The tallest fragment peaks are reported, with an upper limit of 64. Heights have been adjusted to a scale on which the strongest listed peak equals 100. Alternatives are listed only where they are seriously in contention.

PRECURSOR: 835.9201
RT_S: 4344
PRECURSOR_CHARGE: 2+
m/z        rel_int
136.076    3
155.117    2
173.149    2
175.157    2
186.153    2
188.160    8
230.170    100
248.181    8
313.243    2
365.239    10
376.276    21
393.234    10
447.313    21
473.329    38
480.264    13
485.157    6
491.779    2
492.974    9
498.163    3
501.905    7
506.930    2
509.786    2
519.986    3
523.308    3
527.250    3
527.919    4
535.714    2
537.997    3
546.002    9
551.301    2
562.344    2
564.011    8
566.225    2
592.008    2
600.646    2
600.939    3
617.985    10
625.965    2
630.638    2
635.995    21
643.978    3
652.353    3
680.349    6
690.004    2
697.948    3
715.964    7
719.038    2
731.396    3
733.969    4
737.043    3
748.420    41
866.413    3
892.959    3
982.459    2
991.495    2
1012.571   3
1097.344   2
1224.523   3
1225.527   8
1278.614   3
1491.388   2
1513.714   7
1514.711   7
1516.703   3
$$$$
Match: (tmt)-YSAEGENEDAK(tmt)
Reliability: 0.99
Other possibilities: none found
PTMs: a TMT 6/10/11-plex tag on the N-terminus and a TMT 6/10/11-plex tag on K11 | Elemental formula: C65[13C]8H113N15[15N]2O27 | Calculated monoisotopic mass: 1669.8201 Da | Precursor mass error: +3.3 ppm | Bonds covered: 8 of 10 | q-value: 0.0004 | Neutral mass: 1669.826 Da
Fragment annotation:
- 136.076: immonium Y
- 230.170: tag ion
- 365.239: a1
- 376.276: y1
- 393.234: b1
- 447.313: y2
- 480.264: b2
- 523.308: a3
- 551.301: b3
- 562.344: y3
- 652.353: a4
- 680.349: b4
- 866.413: b6
- 991.495: y7
- 1224.523: b9
- 1278.614: y10

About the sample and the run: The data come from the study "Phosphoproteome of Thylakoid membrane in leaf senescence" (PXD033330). The analysed material came from Arabidopsis thaliana. Thylakoid membrane proteins digested, TMT 6-plex labelled, mid-pH RPLC fractionated (24 concatenated fractions, 12 combined for Fe3+-NTA IMAC phosphopeptide enrichment); nanoLC (100 cm C18, 240 min gradient) Q Exactive HCD data-dependent acquisition. Experimental condition: material: leaf thylakoid membrane; extract: phosphopeptides (Fe3+-NTA IMAC enrichment); fraction: 03. The digest was prepared with trypsin. Note that the instrument was Q Exactive.